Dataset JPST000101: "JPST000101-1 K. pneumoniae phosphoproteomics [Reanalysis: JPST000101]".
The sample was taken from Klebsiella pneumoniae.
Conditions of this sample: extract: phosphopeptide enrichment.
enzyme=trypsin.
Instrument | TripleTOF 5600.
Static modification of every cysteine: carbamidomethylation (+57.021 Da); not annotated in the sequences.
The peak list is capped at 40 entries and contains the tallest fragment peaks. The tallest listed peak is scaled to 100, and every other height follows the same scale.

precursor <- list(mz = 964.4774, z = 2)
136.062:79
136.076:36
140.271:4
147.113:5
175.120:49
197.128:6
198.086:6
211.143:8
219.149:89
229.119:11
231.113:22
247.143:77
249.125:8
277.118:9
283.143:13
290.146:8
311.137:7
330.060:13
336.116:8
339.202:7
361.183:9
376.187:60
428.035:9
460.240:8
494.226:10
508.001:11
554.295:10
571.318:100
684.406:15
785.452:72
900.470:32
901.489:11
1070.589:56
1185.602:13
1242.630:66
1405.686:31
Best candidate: FVEFYGDGLDTLPLADR - secure
Modified residues: none; Monoisotopic mass: 1926.9363 Da; Share of listed intensity explained: 80%; Measured neutral mass: 1926.940 Da
Assigned peaks: 136.076 [imm(Y)], 175.120 [y1], 211.143 [internal LP], 219.149 [a2], 229.119 [internal VE], 247.143 [b2], 249.125 [internal EF-CO], 277.118 [internal EF], 283.143 [internal FY-CO], 290.146 [y2], 311.137 [internal FY], 361.183 [y3], 376.187 [b3], 554.295 [y5-NH3], 571.318 [y5], 684.406 [y6], 785.452 [y7], 900.470 [y8], 1070.589 [y10], 1185.602 [y11], 1242.630 [y12], 1405.686 [y13]